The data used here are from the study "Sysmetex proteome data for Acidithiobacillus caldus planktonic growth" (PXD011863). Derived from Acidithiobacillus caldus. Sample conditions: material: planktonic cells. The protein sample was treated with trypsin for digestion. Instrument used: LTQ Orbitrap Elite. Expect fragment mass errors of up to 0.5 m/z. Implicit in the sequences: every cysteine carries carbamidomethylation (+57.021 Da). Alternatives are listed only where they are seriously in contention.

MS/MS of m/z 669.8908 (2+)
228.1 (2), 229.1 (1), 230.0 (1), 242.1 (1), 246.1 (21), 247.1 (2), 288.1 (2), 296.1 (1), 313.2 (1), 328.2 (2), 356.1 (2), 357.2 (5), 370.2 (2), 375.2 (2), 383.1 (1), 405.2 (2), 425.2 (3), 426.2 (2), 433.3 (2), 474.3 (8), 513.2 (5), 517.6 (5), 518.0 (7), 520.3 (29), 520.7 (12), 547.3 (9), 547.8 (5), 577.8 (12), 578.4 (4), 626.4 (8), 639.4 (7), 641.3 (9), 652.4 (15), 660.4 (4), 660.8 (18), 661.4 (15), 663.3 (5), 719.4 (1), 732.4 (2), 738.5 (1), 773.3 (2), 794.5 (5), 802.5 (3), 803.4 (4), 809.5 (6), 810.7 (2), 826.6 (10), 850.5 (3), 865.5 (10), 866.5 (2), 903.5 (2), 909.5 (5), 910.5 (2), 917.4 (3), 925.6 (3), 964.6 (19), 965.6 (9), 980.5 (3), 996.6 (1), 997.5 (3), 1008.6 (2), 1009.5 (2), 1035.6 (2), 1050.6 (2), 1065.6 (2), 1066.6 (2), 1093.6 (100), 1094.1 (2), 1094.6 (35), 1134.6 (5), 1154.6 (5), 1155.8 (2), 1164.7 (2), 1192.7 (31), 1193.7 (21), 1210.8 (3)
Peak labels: y2 (246.1), y3-H2O (357.2), y3 (375.2), y4 (474.3), b5 (513.2), y9++ (520.3), b10++ (547.3), y10++ (577.8), a6 (641.3), y6-H2O or b6-NH3 (652.4), precursor-H2O++ (660.8), y7-NH3 (809.5), y7 (826.6), b8 (865.5), b8 iso1 (866.5), y8 (925.6), b9 (964.6), b9 iso1 (965.6), a10 (1065.6), b10 (1093.6), y10 (1154.6), y10 iso1 (1155.8), a11 (1164.7), b11 (1192.7), b11 iso1 (1193.7)
Sequence: AIDNVRPVVEVK (confidence 99%)
Modifications: none
Molecular formula: C59H103N17O18
Matched intensity: 64%
Bond coverage: 8 of 11
Organism: Acidithiobacillus caldus
Measured neutral mass: 1337.767 Da
Order not shown by the fragments: A1-I2, R6-V8